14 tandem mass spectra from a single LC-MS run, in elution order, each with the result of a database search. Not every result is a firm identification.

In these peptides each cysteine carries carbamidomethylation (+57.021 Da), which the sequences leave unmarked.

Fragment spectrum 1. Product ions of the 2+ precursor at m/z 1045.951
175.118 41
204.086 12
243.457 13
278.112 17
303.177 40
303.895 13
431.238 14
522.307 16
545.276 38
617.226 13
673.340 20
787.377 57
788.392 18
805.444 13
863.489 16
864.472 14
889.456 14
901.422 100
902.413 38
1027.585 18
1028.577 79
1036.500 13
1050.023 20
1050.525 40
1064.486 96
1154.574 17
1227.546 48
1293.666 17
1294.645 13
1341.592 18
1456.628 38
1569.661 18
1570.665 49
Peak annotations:
y1 +R	175.118
y2 +Q	303.177
y3 +Q	431.238
y4 +N	545.276
y5 +Q	673.340
y6 +N	787.377
y7 +N	901.422
y8 +Y	1064.486
y9 +Y	1227.546
y10 +N	1341.592
y12 +NN	1569.661
b2 +YN	278.112
b5-NH3	617.226
y12 M+1	1570.665
Top candidate: YNNQNNNYYNNQNQQR selected as M+2, probability 0.50; or YNNQNN(deam)NYYNNQNQQR selected as M+1, probability 0.45
The 1 Da shift has two readings: isotope or deamidation.
Taxon: Nasonia vitripennis
Neutral mass: 2089.887 Da (M+2 peak)

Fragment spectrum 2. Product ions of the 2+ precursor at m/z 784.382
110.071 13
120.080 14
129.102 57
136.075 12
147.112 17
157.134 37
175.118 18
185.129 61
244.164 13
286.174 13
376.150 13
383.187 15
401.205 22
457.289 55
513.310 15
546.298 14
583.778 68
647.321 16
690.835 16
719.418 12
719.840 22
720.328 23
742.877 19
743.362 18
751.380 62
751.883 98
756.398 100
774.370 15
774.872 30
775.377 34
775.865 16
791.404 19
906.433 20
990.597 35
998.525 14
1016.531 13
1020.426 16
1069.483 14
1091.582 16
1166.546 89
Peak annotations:
y1 +K	147.112
y4 +THK	513.310
y6 +YD	791.404
y7 +D	906.433
y8 +Y	1069.483
y9 +P	1166.546
y9^2	583.778
b2 +LA	185.129
b3 +T	286.174
b4 +D	401.205
y1-H2O	129.102
y6-NH3	774.370
b4-H2O	383.187
a2	157.134
p-H2O^2	774.872
p-NH3^2	775.377
int. DPY	376.150
immonium H	110.071
immonium Y	136.075
Top candidate: LATDPYDYDTHKK selected as M+1, probability 0.99
Molecular formula: C70H103N17O24
Bond coverage: 8 of 12
Taxon: Nasonia vitripennis
Neutral mass: 1566.749 Da (M+1 peak)
Order taken from the database: L1-A2, Y8-D9, T10-K12

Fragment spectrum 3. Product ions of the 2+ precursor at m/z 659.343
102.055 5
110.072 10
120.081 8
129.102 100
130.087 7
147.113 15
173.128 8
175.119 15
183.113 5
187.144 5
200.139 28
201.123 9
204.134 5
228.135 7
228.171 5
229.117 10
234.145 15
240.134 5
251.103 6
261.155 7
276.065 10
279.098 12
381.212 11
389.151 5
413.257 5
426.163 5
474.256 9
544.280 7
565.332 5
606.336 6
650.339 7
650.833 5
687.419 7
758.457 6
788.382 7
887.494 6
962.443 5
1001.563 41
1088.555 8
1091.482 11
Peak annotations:
y1 +K	147.113
y4 +PET	474.256
y7 +NAE	788.382
y1-H2O	129.102
y1-NH3	130.087
a2	187.144
immonium E	102.055
Top candidate: LTNSLNAEPETK selected as M+1, probability 0.75
Neutral mass: 1316.671 Da (M+1 peak)

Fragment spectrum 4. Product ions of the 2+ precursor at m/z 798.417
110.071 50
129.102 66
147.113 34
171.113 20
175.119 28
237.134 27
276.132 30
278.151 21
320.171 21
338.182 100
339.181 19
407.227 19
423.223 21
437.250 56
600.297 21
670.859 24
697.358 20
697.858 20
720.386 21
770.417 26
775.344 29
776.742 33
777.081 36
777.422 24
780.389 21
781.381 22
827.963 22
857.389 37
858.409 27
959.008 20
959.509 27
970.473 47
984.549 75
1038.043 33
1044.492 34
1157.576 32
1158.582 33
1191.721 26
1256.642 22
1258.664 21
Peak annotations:
y1 +K	147.113
y2 +M	278.151
y7	858.409
y8 +W	1044.492
y9 +I	1157.576
y10 +V	1256.642
y11^2 +H	697.358
b3 +SLH	338.182
b4 +V	437.250
y1-H2O	129.102
b3-H2O	320.171
b10-H2O^2	600.297
immonium H	110.071
y11^2 M+1	697.858
y9 M+1	1158.582
Top candidate: SLHVIWHESQVMK selected as M+2, probability 0.99
Molecular formula: C72H112N20O19S
Bond coverage: 7 of 12
Taxon: Nasonia vitripennis
Neutral mass: 1594.819 Da (M+2 peak)
Order taken from the database: S1-L2, H7-V11

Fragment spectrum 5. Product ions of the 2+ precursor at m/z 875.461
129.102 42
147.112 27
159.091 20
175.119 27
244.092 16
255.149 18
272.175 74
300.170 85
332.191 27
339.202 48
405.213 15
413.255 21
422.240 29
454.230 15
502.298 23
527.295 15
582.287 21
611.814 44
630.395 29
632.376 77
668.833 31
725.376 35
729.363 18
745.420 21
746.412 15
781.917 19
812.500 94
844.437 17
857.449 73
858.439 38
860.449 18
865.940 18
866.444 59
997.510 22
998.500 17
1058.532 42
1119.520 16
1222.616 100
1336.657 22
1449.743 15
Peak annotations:
y1 +K	147.112
y3 +GQ	332.191
y5 +GL	502.298
y6 +K	630.395
y7 +D	745.420
y8 +D	860.449
y9 +H	997.510
y11 +PQ	1222.616
y11^2	611.814
y12 +N	1336.657
y12^2	668.833
y13 +L	1449.743
y13^2	725.376
y14^2 +L	781.917
b2 +WL	300.170
b3 +L	413.255
b4 +N	527.295
b9	1119.520
y1-H2O	129.102
b13-NH3^2	729.363
a2	272.175
p-NH3^2	866.444
immonium W	159.091
Top candidate: WLLNPQHDDKGLGQK selected as M+1, probability 0.99
Molecular formula: C78H121N23O23
Bond coverage: 11 of 14
Neutral mass: 1748.907 Da (M+1 peak)
Order taken from the database: P5-Q6, G11-L12, G13-Q14

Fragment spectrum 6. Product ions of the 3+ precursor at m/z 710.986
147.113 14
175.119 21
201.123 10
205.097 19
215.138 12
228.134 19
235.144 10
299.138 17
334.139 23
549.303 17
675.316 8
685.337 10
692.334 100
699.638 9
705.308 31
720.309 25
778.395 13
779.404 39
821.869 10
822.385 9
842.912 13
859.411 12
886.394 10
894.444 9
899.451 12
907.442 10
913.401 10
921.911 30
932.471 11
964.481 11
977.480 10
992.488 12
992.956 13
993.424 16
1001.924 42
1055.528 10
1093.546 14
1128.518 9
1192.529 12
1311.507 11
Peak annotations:
y1 +R	175.119
y5	692.334
y14^2	821.869
y15^2 +E	886.394
y16^2 +A	921.911
y17^2 +C	1001.924
b13^2	720.309
y16-NH3^2	913.401
p-NH3^3	705.308
Top candidate: KCAEAILENSGLDPEQYR and a calcium ion in place of two protons (+37.947 Da), position not fixed by the fragments, probability 0.40
Neutral mass: 2129.936 Da

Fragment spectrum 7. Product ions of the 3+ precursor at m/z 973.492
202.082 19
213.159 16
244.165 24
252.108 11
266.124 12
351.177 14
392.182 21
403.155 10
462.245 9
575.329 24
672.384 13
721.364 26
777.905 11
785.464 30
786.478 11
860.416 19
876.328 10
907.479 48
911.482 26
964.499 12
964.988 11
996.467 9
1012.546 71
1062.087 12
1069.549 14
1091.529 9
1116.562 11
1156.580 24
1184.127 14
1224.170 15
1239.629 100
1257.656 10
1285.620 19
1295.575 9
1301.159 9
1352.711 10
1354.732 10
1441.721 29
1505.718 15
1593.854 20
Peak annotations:
y2 +PK	244.165
y11	1239.629
y12 +I	1352.711
y16^2	907.479
y18^2 +PI	1012.546
y19^2 +V	1062.087
y21^2 +DE	1184.127
y22^2 +F	1257.656
y23^2 +S	1301.159
b2 +NS	202.082
b4 +NS	403.155
b8-NH3	876.328
int. QH	266.124
int. PVQH	462.245
int. PVQHI	575.329
int. PIPVQH	672.384
Top candidate: NSNSFDEVPIPVQHIPASQQQVQEPK selected as M+2, probability 0.90
Molecular formula: C127H198N36O43
Bond coverage: 10 of 25
Neutral mass: 2917.454 Da (M+2 peak)
Order taken from the database: N1-S2, D6-E7, P9-I10, P11-H14, P16-E24, P25-K26

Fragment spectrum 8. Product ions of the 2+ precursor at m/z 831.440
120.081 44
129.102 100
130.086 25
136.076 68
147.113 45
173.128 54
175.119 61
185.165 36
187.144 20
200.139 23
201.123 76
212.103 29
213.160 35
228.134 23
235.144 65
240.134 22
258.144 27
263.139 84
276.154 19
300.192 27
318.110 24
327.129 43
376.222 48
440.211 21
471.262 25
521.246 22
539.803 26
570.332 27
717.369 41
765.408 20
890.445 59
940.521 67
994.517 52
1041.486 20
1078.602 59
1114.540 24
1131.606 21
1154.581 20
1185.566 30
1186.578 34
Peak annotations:
y1 +K	147.113
y2 +E	276.154
y7	890.445
y9 +SH	1114.540
y10 +A	1185.566
b2 +YV	263.139
b3 +L	376.222
y1-H2O	129.102
y1-NH3	130.086
y2-H2O	258.144
a2	235.144
immonium Y	136.076
y10 M+1	1186.578
Top candidate: YVLVASHPSWLMEK selected as M+2, probability 0.99
Molecular formula: C78H118N18O20S
Bond coverage: 7 of 13
Taxon: Nasonia vitripennis
Neutral mass: 1660.865 Da (M+2 peak)
Order taken from the database: Y1-V2, S6-H7, P8-M12

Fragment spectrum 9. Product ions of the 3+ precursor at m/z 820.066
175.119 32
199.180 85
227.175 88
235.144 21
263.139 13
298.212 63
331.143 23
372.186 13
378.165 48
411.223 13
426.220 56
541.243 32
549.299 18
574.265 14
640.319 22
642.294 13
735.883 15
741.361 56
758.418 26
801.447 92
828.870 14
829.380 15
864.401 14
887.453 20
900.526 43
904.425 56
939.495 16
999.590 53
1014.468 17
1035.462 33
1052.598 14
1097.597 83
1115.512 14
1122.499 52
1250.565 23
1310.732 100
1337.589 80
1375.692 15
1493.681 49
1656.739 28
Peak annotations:
y1 +R	175.119
y4 +GGH	426.220
y5 +D	541.243
y6 +V	640.319
y7 +T	741.361
y8 +Y	904.425
y9 +M	1035.462
y10 +S	1122.499
y11 +Q	1250.565
y12 +S	1337.589
y14 +GV	1493.681
y15 +Y	1656.739
y15^2	828.870
y16^2 +A	864.401
y20^2	1014.468
y22^2 +AM	1115.512
b2 +IL	227.175
b3 +A	298.212
a2	199.180
int. GVSQ	372.186
Top candidate: ILAMTGAAAYGVSQSMYTVDGGHR selected as M+2, probability 0.99
Molecular formula: C105H166N30O34S2
Bond coverage: 16 of 23
Neutral mass: 2457.176 Da (M+2 peak)
Order taken from the database: T5-A8, G11-V12, G21-H23

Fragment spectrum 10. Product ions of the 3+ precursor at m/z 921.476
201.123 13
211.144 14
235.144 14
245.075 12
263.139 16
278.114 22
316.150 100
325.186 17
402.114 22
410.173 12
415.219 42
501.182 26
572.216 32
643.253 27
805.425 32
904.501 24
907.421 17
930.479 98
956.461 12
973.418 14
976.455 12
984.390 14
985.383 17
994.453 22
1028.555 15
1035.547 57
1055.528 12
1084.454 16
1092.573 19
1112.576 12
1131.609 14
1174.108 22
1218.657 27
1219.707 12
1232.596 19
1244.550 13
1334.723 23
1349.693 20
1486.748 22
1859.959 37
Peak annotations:
y8	805.425
y9 +V	904.501
y12 +GGI	1131.609
y13 +S	1218.657
y14 +M	1349.693
y15 +H	1486.748
y18 +PLY	1859.959
y18^2	930.479
y20^2 +PI	1035.547
y21^2 +N	1092.573
y22^2 +Y	1174.108
b3 +SDI	316.150
b4 +V	415.219
int. PI	211.144
int. VY-CO	235.144
int. VY	263.139
int. YN	278.114
int. NPI	325.186
Top candidate: SDIVYNPIPLYHMSGGIVGTGCALVK selected as M+1, probability 0.90
Molecular formula: C124H197N31O36S2
Bond coverage: 11 of 25
Taxon: Nasonia vitripennis
Neutral mass: 2761.406 Da (M+1 peak)
Order taken from the database: S1-I3, P7-I8, P9-Y11, G15-I17, G19-K26

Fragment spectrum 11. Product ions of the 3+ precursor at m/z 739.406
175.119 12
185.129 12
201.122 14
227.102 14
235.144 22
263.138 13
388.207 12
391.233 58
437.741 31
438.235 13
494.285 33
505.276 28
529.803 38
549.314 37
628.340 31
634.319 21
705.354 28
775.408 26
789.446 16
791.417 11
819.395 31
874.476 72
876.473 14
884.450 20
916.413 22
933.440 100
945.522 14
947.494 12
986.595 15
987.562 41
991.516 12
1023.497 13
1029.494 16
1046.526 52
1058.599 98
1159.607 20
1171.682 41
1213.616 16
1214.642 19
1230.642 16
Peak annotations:
y7	789.446
b8	884.450
b11 +VTE	1213.616
y11-NH3	1214.642
Top candidate: LRGDEIAEVTEVLTLSNVQK selected as M+2, probability 0.50
Neutral mass: 2215.196 Da (M+2 peak)

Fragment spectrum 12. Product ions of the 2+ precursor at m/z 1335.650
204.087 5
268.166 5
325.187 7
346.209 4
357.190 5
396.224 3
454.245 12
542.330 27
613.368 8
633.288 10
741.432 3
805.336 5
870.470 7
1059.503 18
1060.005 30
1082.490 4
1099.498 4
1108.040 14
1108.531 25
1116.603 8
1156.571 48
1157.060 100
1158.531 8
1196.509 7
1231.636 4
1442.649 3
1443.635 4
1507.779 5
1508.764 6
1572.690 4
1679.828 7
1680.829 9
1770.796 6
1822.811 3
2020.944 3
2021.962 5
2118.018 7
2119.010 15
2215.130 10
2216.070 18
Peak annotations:
y3 +QAK	346.209
y5 +PV	542.330
y6 +A	613.368
y7 +Q	741.432
y8 +E	870.470
y10 +FV	1116.603
y11 +D	1231.636
y13 +YI	1507.779
y15 +GD	1679.828
y18 +PED	2020.944
y19 +P	2118.018
y19^2	1059.503
y20^2 +P	1108.040
y21^2 +P	1156.571
b3 +VAW	357.190
b4 +P	454.245
int. APV	268.166
int. PVQ	325.187
int. QAPV	396.224
int. PPPPED	633.288
y19^2 M+1	1060.005
y15 M+1	1680.829
y18 M+1	2021.962
y19 M+1	2119.010
Top candidate: VAWPPPPEDGDYIDFVEQAPVQAK selected as M+2, probability 0.99
Molecular formula: C124H178N28O38
Bond coverage: 13 of 23
Neutral mass: 2669.285 Da (M+2 peak)
Order taken from the database: V1-W3, P7-D9, G10-D11, Y12-I13, F15-V16, P20-V21, Q22-K24

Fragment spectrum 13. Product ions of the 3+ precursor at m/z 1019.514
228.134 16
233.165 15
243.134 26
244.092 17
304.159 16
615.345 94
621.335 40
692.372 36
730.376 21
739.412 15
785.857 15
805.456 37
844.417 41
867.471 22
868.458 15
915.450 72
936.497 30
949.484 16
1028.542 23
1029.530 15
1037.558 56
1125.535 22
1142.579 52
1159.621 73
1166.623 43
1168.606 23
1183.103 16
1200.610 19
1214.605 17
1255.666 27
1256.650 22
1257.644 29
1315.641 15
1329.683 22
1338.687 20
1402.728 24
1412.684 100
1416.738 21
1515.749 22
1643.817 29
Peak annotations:
y2 +ER	304.159
y5 +GLF	621.335
y6 +A	692.372
y7 +L	805.456
y8 +M	936.497
y10 +YT	1200.610
y11 +D	1315.641
y12 +P	1412.684
b6	739.412
b7 +Q	867.471
b10 +GLE	1166.623
b11 +Y	1329.683
b13 +AD	1515.749
b14 +Q	1643.817
int. LE	243.134
int. DQ	244.092
Top candidate: VFLEHIQGLEYADQPDYTMLAGLFER selected as M+1, probability 0.90
Molecular formula: C140H207N33O42S
Bond coverage: 13 of 25
Neutral mass: 3055.520 Da (M+1 peak)
Order taken from the database: V1-I6, G8-E10, A12-D13, Y17-T18, G22-F24, E25-R26

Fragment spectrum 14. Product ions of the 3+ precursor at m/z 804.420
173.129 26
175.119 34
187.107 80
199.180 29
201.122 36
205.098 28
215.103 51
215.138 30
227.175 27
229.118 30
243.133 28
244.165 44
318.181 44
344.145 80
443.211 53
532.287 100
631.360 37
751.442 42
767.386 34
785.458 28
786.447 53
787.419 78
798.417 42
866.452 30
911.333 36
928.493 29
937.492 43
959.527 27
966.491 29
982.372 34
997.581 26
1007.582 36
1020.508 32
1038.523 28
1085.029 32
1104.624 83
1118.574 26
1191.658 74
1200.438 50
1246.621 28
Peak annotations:
y2 +PK	244.165
y7	751.442
y9 +FV	997.581
y17^2	928.493
b2 +DV	215.103
b3 +E	344.145
b4 +V	443.211
b7 +ILE	798.417
a2	187.107
Top candidate: DVEVILESAN(deam)NTQFVGSILHPK, probability 0.40; or DVEVILESANN(deam)TQFVGSILHPK, probability 0.35; or DVEVILESANNTQ(deam)FVGSILHPK, probability 0.10
The site of the modification is ambiguous.
Neutral mass: 2410.238 Da

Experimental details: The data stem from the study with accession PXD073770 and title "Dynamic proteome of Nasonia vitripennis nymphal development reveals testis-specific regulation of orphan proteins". In terms of species, the sample is from Nasonia vitripennis. Digested with trypsin. Spectrometer: Q Exactive HF.